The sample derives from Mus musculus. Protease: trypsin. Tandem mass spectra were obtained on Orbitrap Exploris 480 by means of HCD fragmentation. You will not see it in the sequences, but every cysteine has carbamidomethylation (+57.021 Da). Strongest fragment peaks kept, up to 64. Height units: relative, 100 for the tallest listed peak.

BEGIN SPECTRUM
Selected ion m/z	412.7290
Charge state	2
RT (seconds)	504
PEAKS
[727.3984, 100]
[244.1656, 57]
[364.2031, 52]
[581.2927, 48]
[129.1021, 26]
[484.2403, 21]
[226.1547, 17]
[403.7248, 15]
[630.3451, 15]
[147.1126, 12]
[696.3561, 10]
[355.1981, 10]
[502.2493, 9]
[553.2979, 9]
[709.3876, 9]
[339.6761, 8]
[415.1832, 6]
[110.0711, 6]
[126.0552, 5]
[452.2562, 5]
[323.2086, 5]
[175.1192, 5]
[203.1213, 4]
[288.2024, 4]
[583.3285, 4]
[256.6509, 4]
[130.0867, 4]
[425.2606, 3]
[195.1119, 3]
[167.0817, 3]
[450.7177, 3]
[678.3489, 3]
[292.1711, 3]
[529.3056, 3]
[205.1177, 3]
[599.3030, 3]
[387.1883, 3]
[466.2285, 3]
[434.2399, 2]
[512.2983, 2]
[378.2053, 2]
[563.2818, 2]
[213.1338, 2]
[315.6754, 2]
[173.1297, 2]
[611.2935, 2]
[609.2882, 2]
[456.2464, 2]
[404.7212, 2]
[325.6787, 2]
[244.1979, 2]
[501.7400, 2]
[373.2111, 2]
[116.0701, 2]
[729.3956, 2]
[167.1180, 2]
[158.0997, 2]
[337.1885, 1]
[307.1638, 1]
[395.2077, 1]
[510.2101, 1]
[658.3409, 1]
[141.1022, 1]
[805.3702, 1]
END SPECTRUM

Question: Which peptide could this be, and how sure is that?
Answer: PPKEEPK
Assignment confidence: 0.99
Lower-ranked matches: none in contention

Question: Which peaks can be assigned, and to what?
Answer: 727.40 (y6) | 244.17 (y2) | 364.20 (y6++) | 581.29 (b5) | 129.10 (y1-H2O) | 484.24 (y4-H2O) | 226.15 (y2-H2O) | 403.72 (precursor-H2O++) | 630.35 (y5) | 147.11 (y1) | 355.20 (y3-H2O) | 502.25 (y4) | 553.30 (a5) | 709.39 (y6-H2O) | 339.68 (b6++) | 452.26 (b4) | 323.21 (b3) | 130.09 (y1-NH3) | 195.11 (b2) | 678.35 (b6) | 387.19 (int. KEE) | 434.24 (b4-H2O) | 563.28 (b5-H2O) | 315.68 (y5++) | 373.21 (y3) | 167.12 (a2) | 307.16 (y5-NH3++)

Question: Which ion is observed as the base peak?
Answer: It is y6 at m/z 727.3984: the last 6 residues (PKEEPK), charge 1+.

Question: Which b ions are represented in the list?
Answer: b2, b3, b4, b5 and b6.

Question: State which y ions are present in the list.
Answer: y1, y2, y3, y4, y5 and y6.

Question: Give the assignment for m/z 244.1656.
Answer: The peak at m/z 244.1656 is y2: the last 2 residues (PK), charge 1+.